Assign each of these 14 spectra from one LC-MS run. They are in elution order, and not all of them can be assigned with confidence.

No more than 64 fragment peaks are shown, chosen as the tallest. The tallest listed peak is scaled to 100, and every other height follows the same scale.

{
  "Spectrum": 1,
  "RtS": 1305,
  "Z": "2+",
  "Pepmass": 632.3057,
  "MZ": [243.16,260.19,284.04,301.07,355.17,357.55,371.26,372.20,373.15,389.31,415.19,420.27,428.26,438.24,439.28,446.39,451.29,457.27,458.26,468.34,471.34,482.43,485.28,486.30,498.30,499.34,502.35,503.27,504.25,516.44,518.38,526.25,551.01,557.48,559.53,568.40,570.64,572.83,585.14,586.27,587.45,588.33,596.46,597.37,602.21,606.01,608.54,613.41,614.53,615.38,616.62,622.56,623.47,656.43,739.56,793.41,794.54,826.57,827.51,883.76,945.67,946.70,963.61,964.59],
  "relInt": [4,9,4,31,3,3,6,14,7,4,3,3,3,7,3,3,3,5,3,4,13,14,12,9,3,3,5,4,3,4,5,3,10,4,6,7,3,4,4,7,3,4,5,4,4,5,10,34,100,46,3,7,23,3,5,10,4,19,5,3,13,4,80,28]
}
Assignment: YHHSMHPGGLK
Chance of being right: 99%
Bonds covered: 7 of 10
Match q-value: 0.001
Protein: Large ribosomal subunit protein uL13 (rplM, Q6MSQ6)
Cleavage: one end was not made by the enzyme
Annotation: {"260.19": "y2", "301.07": "b2", "420.27": "b3-18", "438.24": "b3", "439.28": "b3 isotope", "471.34": "y5", "482.43": "y9^2+", "551.01": "y10^2+", "608.54": "y6", "623.47": "p-18^2+", "656.43": "b5", "739.56": "y7", "793.41": "b6", "794.54": "b6 isotope", "826.57": "y8", "827.51": "y8 isotope", "945.67": "y9-18", "946.70": "y9-18 isotope", "963.61": "y9", "964.59": "y9 isotope"}

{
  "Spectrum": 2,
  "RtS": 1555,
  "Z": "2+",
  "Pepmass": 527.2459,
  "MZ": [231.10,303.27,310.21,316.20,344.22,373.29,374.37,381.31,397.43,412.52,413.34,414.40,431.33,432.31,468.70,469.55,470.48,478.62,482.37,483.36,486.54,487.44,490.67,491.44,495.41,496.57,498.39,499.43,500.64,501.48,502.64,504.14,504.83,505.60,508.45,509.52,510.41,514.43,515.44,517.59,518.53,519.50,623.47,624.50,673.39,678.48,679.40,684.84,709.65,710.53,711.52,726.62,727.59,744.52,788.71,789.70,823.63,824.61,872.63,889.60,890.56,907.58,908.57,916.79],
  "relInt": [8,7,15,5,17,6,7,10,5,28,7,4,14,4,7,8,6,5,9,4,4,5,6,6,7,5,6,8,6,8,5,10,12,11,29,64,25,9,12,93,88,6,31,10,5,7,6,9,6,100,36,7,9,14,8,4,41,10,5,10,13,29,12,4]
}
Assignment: DDLSNQAYK
Chance of being right: 99%
Bonds covered: 7 of 8
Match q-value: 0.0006
Protein: Glucose-6-phosphate isomerase (pgi, Q6MTA3)
Cleavage: one end was not made by the enzyme
Annotation: {"231.10": "b2", "310.21": "y2", "344.22": "b3", "381.31": "y3", "412.52": "y7^2+", "431.33": "b4", "432.31": "b4 isotope", "509.52": "y4", "510.41": "y4 isotope", "623.47": "y5", "624.50": "y5 isotope", "673.39": "b6", "710.53": "y6", "711.52": "y6 isotope", "744.52": "b7", "823.63": "y7", "824.61": "y7 isotope", "889.60": "b8-18", "890.56": "b8-17", "907.58": "b8", "908.57": "b8 isotope"}

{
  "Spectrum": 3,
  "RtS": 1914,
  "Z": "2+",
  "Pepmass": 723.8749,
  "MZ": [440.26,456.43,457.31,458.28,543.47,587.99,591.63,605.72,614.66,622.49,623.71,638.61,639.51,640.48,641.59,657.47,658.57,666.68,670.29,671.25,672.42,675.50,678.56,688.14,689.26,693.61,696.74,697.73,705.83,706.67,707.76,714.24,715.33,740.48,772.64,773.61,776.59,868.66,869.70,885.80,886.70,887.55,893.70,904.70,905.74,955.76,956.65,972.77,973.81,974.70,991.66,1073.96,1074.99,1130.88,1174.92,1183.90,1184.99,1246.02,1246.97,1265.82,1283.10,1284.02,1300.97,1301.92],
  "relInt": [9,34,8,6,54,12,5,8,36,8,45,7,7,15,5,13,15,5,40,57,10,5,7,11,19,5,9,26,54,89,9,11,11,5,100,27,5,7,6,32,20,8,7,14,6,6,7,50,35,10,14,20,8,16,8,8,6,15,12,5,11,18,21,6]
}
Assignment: SNN(+0.98)GTSLTQSPIVK
Chance of being right: 90%
Alternatives: SN(+0.98)NGTSLTQSPIVK (prob. 5%)
Bonds covered: 10 of 13
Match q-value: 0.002
Protein: DNA-directed RNA polymerase subunit beta (rpoB, Q6MRX6)
Annotation (best match): {"456.43": "y4", "543.47": "y5", "623.71": "y12^2+", "657.47": "b7-18", "658.57": "b7-17", "675.50": "b7", "715.33": "p-18^2+", "772.64": "y7", "773.61": "y7 isotope", "776.59": "b8", "868.66": "y8-17", "885.80": "y8", "904.70": "b9", "905.74": "b9 isotope", "955.76": "y9-17", "972.77": "y9", "973.81": "y9 isotope", "991.66": "b10", "1073.96": "y10", "1074.99": "y10 isotope", "1130.88": "y11", "1183.90": "b12-18", "1184.99": "b12-18 isotope", "1246.02": "y12", "1246.97": "y12 isotope", "1300.97": "b13", "1301.92": "b13 isotope"}

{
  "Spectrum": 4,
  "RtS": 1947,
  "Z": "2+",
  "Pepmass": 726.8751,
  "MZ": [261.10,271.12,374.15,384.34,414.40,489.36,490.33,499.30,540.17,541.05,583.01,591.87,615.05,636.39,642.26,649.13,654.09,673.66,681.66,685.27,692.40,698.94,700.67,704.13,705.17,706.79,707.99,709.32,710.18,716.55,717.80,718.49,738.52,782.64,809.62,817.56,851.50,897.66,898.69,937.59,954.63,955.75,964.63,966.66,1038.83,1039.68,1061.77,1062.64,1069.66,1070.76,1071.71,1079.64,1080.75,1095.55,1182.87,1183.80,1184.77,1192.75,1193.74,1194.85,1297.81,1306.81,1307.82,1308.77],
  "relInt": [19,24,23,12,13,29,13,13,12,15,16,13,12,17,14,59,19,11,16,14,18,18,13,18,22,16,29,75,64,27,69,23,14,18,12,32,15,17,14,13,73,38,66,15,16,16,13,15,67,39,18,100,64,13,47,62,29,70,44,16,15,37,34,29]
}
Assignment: (+57.02)-VNLDHTNIDINK
Chance of being right: 85%
Bonds covered: 11 of 11
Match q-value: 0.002
Protein: Glucose-6-phosphate isomerase (pgi, Q6MTA3)
Annotation: {"271.12": "b2", "384.34": "b3", "489.36": "y4", "490.33": "y4 isotope", "499.30": "b4", "591.87": "y10^2+", "636.39": "b5", "649.13": "y11^2+", "654.09": "b11^2+", "716.55": "y6", "717.80": "p-18^2+", "817.56": "y7", "851.50": "b7", "937.59": "y8-17", "954.63": "y8", "955.75": "y8 isotope", "964.63": "b8", "1062.64": "b9-17", "1069.66": "y9", "1070.76": "y9 isotope", "1079.64": "b9", "1080.75": "b9 isotope", "1182.87": "y10", "1192.75": "b10", "1193.74": "b10 isotope", "1306.81": "b11", "1307.82": "b11 isotope"}

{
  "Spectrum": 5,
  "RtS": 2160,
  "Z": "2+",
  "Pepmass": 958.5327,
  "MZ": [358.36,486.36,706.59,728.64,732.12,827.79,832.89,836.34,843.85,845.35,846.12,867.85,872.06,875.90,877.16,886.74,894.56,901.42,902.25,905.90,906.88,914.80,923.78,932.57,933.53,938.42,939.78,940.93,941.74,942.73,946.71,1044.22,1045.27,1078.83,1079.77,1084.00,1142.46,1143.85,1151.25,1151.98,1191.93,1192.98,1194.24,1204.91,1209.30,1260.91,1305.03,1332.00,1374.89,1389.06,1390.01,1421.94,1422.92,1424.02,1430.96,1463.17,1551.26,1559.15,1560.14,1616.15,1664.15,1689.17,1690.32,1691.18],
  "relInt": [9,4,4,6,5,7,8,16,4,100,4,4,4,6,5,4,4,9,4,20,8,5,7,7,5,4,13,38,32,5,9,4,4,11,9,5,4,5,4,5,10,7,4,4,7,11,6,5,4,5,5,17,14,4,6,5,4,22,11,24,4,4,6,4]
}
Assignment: NIPEGTLLHNVELK(+57.02)PGK
Chance of being right: 45%
Alternatives: NIPEGTLLHNVELKPGK(+57.02) (prob. 15%); NIPEGTLLHNVE(+57.02)LKPGK (prob. 10%)
Annotation (best match): {"486.36": "y4", "728.64": "y6", "732.12": "y13^2+", "827.79": "y7", "836.34": "y15-18^2+", "845.35": "y15^2+", "923.78": "y8-18", "941.74": "y8", "942.73": "y8 isotope", "1078.83": "y9", "1079.77": "y9 isotope", "1191.93": "y10", "1192.98": "y10 isotope", "1305.03": "y11", "1389.06": "y12-17", "1430.96": "b13", "1463.17": "y13", "1616.15": "b14", "1689.17": "y15", "1690.32": "y15 isotope"}

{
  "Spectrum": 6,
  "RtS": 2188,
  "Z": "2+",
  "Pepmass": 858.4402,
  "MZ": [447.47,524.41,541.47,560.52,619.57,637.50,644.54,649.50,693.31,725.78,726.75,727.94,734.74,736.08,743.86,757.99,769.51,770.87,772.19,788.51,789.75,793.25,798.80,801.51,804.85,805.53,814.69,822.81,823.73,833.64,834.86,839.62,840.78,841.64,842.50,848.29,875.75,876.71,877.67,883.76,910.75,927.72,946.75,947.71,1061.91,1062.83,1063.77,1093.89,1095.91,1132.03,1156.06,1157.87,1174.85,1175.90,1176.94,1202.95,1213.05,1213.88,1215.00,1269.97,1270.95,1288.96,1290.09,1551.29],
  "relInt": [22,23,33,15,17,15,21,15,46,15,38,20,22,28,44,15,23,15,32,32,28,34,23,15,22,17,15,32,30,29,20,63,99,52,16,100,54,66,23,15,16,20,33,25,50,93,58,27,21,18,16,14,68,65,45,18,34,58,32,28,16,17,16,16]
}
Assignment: LANEIIDASNN(+0.98)IGGSVK
Chance of being right: 70%
Alternatives: LANEIIDASN(+0.98)NIGGSVK (prob. 25%)
Protein: Small ribosomal subunit protein uS7 (rpsG, Q8VMU1)
Annotation (best match): {"447.47": "y5", "524.41": "b5-17", "541.47": "b5", "560.52": "y6", "637.50": "b6-17", "769.51": "b7", "840.78": "b8", "841.64": "b8 isotope", "876.71": "y9", "877.67": "y9 isotope", "910.75": "b9-17", "927.72": "b9", "1062.83": "y11", "1063.77": "y11 isotope", "1157.87": "y12-18", "1269.97": "b12", "1270.95": "b12 isotope", "1288.96": "y13", "1290.09": "y13 isotope"}

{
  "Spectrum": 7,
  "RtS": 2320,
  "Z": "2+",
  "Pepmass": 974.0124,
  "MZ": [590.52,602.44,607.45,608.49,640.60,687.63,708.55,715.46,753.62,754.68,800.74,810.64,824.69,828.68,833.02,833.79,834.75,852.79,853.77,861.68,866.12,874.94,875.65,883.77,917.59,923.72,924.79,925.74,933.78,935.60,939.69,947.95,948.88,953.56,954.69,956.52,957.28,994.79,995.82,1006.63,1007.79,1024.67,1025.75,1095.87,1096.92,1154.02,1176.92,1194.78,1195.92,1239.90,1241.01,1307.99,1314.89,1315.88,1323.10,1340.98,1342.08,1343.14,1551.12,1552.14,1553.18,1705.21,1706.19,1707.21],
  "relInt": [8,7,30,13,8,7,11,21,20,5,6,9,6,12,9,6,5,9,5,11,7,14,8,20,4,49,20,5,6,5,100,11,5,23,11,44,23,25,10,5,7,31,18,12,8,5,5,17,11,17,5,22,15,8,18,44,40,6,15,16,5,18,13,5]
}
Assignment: NKPNSVLGLATGSTPINTY
Chance of being right: 99%
Bonds covered: 11 of 18
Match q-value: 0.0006
Protein: Glucosamine-6-phosphate deaminase (nagB, Q6MSF4)
Cleavage: one end was not made by the enzyme
Annotation: {"590.52": "y5-17", "607.45": "y5", "608.49": "y5 isotope", "640.60": "b6", "708.55": "y6", "753.62": "b7", "754.68": "b7 isotope", "810.64": "b8", "852.79": "y8", "853.77": "y8 isotope", "883.77": "b18^2+", "923.72": "b9", "924.79": "b9 isotope", "935.60": "y9-18", "953.56": "y9", "954.69": "y9 isotope", "994.79": "b10", "995.82": "b10 isotope", "1006.63": "y10-18", "1007.79": "y10-17", "1024.67": "y10", "1025.75": "y10 isotope", "1095.87": "b11", "1096.92": "b11 isotope", "1176.92": "y12-18", "1194.78": "y12", "1195.92": "y12 isotope", "1239.90": "b13", "1241.01": "b13 isotope", "1307.99": "y13", "1340.98": "b14", "1342.08": "b14 isotope", "1551.12": "b16", "1552.14": "b16 isotope", "1705.21": "y17", "1706.19": "y17 isotope"}

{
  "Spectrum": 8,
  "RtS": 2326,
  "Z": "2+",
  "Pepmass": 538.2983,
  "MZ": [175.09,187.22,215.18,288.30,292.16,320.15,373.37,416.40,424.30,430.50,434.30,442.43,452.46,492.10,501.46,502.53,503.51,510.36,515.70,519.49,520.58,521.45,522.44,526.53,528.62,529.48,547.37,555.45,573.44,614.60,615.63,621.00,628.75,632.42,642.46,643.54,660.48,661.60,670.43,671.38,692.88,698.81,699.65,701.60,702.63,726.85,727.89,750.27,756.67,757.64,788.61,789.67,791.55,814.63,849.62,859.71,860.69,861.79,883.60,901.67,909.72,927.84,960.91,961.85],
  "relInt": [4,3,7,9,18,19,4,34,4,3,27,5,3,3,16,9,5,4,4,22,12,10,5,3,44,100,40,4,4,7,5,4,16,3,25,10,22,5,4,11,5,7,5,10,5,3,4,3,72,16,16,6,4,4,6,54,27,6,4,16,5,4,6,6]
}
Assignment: (+57.02)-DFNIIQIR
Chance of being right: 70%
Alternatives: D(+57.02)FNIIQIR (prob. 5%)
Annotation (best match): {"288.30": "y2", "292.16": "a2", "320.15": "b2", "416.40": "y3", "434.30": "b3", "452.46": "y7^2+", "547.37": "b4", "632.42": "a5", "642.46": "y5 or b5-18", "660.48": "b5", "661.60": "b5 isotope", "756.67": "y6", "757.64": "y6 isotope", "788.61": "b6", "789.67": "b6 isotope", "883.60": "b7-18", "901.67": "b7"}

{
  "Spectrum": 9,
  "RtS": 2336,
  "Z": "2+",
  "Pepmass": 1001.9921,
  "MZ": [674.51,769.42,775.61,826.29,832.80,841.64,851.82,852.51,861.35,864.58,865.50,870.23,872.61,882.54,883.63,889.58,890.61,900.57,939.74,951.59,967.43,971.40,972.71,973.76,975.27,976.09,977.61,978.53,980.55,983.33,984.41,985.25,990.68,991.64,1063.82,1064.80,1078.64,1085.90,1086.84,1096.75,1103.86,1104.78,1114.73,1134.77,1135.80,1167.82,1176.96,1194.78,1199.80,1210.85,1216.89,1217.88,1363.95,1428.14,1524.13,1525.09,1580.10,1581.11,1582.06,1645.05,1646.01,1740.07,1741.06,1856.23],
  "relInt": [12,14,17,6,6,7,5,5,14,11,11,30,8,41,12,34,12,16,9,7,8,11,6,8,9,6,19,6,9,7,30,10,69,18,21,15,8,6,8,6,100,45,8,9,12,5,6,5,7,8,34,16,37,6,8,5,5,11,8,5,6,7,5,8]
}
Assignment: TYGTGC(+57.02)FILTNTGEEIVK
Chance of being right: 99%
Bonds covered: 12 of 17
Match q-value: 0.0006
Protein: Glycerol kinase (glpK, Q6MTY7)
Cleavage: one end was not made by the enzyme
Annotation: {"674.51": "y6", "769.42": "b7-18", "775.61": "y7", "841.64": "y15^2+", "861.35": "y16-18^2+", "870.23": "y16^2+", "882.54": "b8-18", "883.63": "b8-18 isotope", "889.58": "y8", "890.61": "y8 isotope", "900.57": "b8", "951.59": "y17^2+", "972.71": "y9-18", "990.68": "y9", "991.64": "y9 isotope", "1085.90": "y10-18", "1096.75": "b10-18", "1103.86": "y10", "1104.78": "y10 isotope", "1114.73": "b10", "1199.80": "y11-17", "1210.85": "b11-18", "1216.89": "y11", "1217.88": "y11 isotope", "1363.95": "y12", "1581.11": "y14", "1582.06": "y14 isotope", "1645.05": "b15", "1646.01": "b15 isotope", "1740.07": "b16-18"}

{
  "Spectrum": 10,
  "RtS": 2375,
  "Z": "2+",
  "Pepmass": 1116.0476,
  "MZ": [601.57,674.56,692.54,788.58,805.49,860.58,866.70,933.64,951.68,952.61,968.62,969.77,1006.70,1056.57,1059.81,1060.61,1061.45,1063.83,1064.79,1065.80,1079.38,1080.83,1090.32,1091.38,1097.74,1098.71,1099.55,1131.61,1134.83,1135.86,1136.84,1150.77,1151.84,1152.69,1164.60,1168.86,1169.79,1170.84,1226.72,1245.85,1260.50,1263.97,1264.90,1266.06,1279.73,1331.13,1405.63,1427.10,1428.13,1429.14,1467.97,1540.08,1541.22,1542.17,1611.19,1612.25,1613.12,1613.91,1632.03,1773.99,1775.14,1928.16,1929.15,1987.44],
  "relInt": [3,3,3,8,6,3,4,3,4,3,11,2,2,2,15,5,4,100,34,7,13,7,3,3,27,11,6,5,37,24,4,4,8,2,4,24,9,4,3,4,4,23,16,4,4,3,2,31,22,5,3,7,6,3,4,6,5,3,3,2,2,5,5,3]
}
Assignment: NN(+0.98)IDYALYEAPTTYGQIGVK
Chance of being right: 55%
Alternatives: N(+0.98)NIDYALYEAPTTYGQIGVK (prob. 40%)
Protein: Small ribosomal subunit protein uS3 (rpsC, Q6MSN1)
Annotation (best match): {"601.57": "y6", "674.56": "b6-18", "692.54": "b6", "788.58": "b7-17", "805.49": "b7", "951.68": "b8-17", "952.61": "b8-17 isotope", "968.62": "b8", "969.77": "b8 isotope", "1063.83": "y10", "1064.79": "y10 isotope", "1080.83": "b9-17", "1097.74": "b9", "1098.71": "b9 isotope", "1134.83": "y11", "1135.86": "y11 isotope", "1150.77": "b10-18", "1151.84": "b10-17", "1152.69": "b10-17 isotope", "1168.86": "b10", "1169.79": "b10 isotope", "1245.85": "y12-18", "1263.97": "y12", "1264.90": "y12 isotope", "1427.10": "y13", "1428.13": "y13 isotope", "1467.97": "b13", "1540.08": "y14", "1541.22": "y14 isotope", "1611.19": "y15", "1773.99": "y16", "1775.14": "y16 isotope"}

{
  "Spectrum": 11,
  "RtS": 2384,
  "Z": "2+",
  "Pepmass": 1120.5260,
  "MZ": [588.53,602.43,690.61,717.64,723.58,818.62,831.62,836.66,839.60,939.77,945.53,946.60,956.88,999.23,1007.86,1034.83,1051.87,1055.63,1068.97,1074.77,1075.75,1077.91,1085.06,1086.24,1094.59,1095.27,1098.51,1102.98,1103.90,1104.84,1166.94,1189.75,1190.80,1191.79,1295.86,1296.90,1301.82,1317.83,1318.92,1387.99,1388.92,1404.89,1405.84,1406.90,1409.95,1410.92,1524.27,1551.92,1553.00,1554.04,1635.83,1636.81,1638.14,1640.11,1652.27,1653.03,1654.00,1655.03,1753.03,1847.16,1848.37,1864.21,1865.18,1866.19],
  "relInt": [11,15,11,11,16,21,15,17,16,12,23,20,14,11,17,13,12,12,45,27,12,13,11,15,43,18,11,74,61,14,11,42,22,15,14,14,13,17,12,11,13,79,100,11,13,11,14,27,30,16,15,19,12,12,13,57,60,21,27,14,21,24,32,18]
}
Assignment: LIDFVTFSQDENNN(+0.98)NINNK
Chance of being right: 40%
Alternatives: LIDFVTFSQDENNNN(+0.98)INNK (prob. 15%); LIDFVTFSQDENN(+0.98)NNINNK (prob. 15%); LIDFVTFSQDENNNNINN(+0.98)K (prob. 10%)
Annotation (best match): {"588.53": "b5", "602.43": "y5", "717.64": "y6", "818.62": "b7-18", "831.62": "y7", "836.66": "b7", "945.53": "y8", "1007.86": "y17^2+", "1034.83": "b9-17", "1051.87": "b9", "1074.77": "y9", "1075.75": "y9 isotope", "1166.94": "b10", "1189.75": "y10", "1190.80": "y10 isotope", "1295.86": "b11", "1296.90": "b11 isotope", "1317.83": "y11", "1318.92": "y11 isotope", "1404.89": "y12", "1409.95": "b12", "1410.92": "b12 isotope", "1551.92": "y13", "1553.00": "y13 isotope", "1635.83": "y14-17", "1653.03": "y14", "1654.00": "y14 isotope", "1753.03": "b15"}

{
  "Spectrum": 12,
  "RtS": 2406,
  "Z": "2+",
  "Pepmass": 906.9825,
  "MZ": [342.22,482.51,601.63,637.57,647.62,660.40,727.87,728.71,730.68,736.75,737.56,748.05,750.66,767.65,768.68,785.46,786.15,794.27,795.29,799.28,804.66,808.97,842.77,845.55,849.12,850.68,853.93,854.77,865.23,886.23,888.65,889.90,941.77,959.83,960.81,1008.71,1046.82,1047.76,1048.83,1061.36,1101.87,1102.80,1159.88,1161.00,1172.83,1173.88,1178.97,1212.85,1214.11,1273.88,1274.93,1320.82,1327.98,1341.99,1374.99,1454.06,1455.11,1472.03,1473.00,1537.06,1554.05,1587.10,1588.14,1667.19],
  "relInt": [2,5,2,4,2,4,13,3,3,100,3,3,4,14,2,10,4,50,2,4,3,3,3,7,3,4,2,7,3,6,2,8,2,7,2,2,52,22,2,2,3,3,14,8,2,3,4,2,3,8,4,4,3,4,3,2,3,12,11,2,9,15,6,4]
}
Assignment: IIDPTNLSNN(+0.98)EELVLK
Chance of being right: 85%
Alternatives: IIDPTNLSN(+0.98)NEELVLK (prob. 10%)
Bonds covered: 13 of 15
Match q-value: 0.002
Protein: Peptide deformylase (def, A0AAE2JTC8)
Annotation (best match): {"601.63": "y5", "727.87": "y13-18^2+", "730.68": "y6", "736.75": "y13^2+", "750.66": "b7-17", "767.65": "b7", "768.68": "b7 isotope", "794.27": "y14^2+", "850.68": "y15^2+", "854.77": "b8", "941.77": "y8-18", "959.83": "y8", "960.81": "y8 isotope", "1046.82": "y9", "1047.76": "y9 isotope", "1159.88": "y10", "1161.00": "y10 isotope", "1212.85": "b11", "1273.88": "y11", "1274.93": "y11 isotope", "1341.99": "b12", "1374.99": "y12", "1454.06": "y13-18", "1472.03": "y13", "1473.00": "y13 isotope", "1537.06": "b14-17", "1554.05": "b14", "1587.10": "y14", "1588.14": "y14 isotope", "1667.19": "b15"}

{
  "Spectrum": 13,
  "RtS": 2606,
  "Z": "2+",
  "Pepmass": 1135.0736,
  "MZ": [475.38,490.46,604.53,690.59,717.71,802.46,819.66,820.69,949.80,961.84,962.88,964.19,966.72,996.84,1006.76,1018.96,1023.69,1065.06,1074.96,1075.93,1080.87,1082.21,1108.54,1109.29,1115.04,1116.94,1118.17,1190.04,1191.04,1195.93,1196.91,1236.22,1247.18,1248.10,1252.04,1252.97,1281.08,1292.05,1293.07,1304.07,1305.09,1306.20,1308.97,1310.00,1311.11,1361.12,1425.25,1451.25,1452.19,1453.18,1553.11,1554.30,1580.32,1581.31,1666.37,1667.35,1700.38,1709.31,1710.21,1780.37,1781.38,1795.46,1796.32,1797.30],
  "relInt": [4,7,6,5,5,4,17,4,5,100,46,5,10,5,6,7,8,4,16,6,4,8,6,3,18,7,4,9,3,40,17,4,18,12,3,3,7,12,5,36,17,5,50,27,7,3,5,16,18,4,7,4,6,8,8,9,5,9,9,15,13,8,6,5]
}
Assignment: (+57.02)-YGLVAEEFGGDIPFIEGSAIK
Chance of being right: 70%
Annotation: {"490.46": "b4", "604.53": "y6", "690.59": "b6", "717.71": "y7", "819.66": "b7", "820.69": "b7 isotope", "961.84": "y9", "962.88": "y9 isotope", "966.72": "b8", "996.84": "y19^2+", "1023.69": "b9", "1074.96": "y10", "1075.93": "y10 isotope", "1080.87": "b10", "1190.04": "y11", "1191.04": "y11 isotope", "1195.93": "b11", "1196.91": "b11 isotope", "1304.07": "y13", "1305.09": "y13 isotope", "1308.97": "b12", "1310.00": "b12 isotope", "1451.25": "y14", "1452.19": "y14 isotope", "1553.11": "b14", "1554.30": "b14 isotope", "1709.31": "y16", "1710.21": "y16 isotope", "1780.37": "y17", "1781.38": "y17 isotope"}

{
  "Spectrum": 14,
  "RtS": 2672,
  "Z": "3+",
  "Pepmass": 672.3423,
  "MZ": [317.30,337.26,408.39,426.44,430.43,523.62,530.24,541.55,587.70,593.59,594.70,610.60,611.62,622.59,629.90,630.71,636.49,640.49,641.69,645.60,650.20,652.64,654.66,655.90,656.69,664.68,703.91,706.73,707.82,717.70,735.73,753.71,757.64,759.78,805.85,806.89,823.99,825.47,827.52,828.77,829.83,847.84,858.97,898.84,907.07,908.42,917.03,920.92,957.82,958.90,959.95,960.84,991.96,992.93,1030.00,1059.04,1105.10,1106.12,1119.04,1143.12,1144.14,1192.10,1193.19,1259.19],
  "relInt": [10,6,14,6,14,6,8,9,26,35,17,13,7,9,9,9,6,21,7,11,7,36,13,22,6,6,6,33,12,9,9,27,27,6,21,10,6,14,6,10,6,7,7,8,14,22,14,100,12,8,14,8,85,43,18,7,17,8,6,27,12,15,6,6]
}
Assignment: VGAGYIGVELVEAFNEYGK
Chance of being right: 50%
Annotation: {"530.24": "b11^2+", "629.90": "b13^2+", "650.20": "y11^2+", "920.92": "y17-18^2+"}

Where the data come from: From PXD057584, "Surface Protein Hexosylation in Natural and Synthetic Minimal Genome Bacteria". Species in the dataset: Mycoplasmoides genitalium G37 and Mycoplasma mycoides subsp. capri str. GM12. Sample details: strain: JCVI-Syn3A; material: membrane-enriched cell fraction; genotype: synthetic minimal genome; medium: SP4 medium with 3 mg/mL maltose; time: stationary phase; extract: trypsin/Lys-C digest, C18 cleanup. Proteolysis was carried out with trypsin. Spectra were acquired on LTQ Orbitrap Velos Pro. MS2 resolution: low (0.5 m/z tolerance).